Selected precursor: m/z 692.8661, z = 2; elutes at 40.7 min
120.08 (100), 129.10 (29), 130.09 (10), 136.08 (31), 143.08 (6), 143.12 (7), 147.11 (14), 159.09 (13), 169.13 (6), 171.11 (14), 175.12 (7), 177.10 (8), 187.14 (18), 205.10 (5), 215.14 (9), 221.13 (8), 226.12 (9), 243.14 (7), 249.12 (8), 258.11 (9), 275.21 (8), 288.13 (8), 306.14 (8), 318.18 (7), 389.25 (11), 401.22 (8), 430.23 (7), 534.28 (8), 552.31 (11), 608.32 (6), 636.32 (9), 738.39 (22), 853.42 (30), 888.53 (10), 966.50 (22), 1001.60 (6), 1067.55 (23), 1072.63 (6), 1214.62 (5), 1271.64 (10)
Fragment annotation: 147.11 y1 +K, 275.21 y2 +K, 389.25 y3 +N, 552.31 y4 +Y, 738.39 y5 +W, 853.42 y6 +D, 966.50 y7 +L, 1067.55 y8 +T, 534.28 y8++, 1214.62 y9 +F, 1271.64 y10 +G, 636.32 y10++, 171.11 b2 +LG, 318.18 b3 +F, 129.10 y1-H2O, 130.09 y1-NH3, 401.22 b4-H2O, 143.12 a2, 177.10 internal-GF-CO, 187.14 internal-TL-CO, 205.10 internal-GF, 215.14 internal-TL, 221.13 internal-FT-CO, 243.14 internal-NK, 249.12 internal-FT, 288.13 internal-GFT-H2O, 306.14 internal-GFT, 120.08 imm(F), 136.08 imm(Y), 159.09 imm(W)
Hits:
1. LGFTLDWYNKK - almost certain
Mods: none
Elemental formula: C67H97N15O17
Bond coverage: 10 of 10
Residues whose order the peaks leave open: none

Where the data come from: enzyme=trypsin. Note that the data were acquired on Q Exactive HF with HCD fragmentation.